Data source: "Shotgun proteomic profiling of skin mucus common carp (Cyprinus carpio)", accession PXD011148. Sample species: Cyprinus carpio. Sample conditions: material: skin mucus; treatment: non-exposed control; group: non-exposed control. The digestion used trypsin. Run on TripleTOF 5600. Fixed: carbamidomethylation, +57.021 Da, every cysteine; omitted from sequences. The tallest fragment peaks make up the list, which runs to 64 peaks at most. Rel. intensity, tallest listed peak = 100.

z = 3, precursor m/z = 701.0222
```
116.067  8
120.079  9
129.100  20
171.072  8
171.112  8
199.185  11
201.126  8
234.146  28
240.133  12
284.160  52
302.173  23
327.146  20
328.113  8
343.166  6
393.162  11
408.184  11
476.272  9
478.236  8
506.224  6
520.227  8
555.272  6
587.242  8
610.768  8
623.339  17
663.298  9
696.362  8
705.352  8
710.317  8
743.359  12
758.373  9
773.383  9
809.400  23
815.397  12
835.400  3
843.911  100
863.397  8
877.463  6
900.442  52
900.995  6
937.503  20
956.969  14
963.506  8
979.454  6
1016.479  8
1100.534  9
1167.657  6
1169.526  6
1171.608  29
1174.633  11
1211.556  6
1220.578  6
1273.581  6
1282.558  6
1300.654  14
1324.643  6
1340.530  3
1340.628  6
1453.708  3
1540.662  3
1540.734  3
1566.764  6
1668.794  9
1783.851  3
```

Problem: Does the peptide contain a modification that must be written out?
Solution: No, none.

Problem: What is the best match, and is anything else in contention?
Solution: STIIGNSQEAYKDAFEISK
Estimated confidence: 99%

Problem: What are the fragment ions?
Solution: immonium F = 120.08, int IG = 171.11, int IS = 201.13, y2 = 234.15, b3-H2O = 284.16, b3 = 302.17, y4 = 476.27, y5 = 623.34, y13^2+ = 758.37, y7 = 809.40, y14^2+ = 815.40, y15-NH3^2+ = 835.40, y15^2+ = 843.91, y16^2+ = 900.44, y8 = 937.50, y17^2+ = 956.97, y10 = 1171.61, y11 = 1300.65, y15-H2O = 1668.79

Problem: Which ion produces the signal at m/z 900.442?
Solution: The peak at m/z 900.442 belongs to y16^2+, i.e. the last 16 residues (IGNSQEAYKDAFEISK), charge 2+.

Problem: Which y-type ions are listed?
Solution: y2, y4, y5, y7, y8, y10, y11, y13, y14, y15, y16 and y17.

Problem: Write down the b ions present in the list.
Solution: b3.

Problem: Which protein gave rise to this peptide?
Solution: 14-3-3 protein beta/alpha-A-like (ywhabl, A0A8C2CDQ7), residues 139 to 157.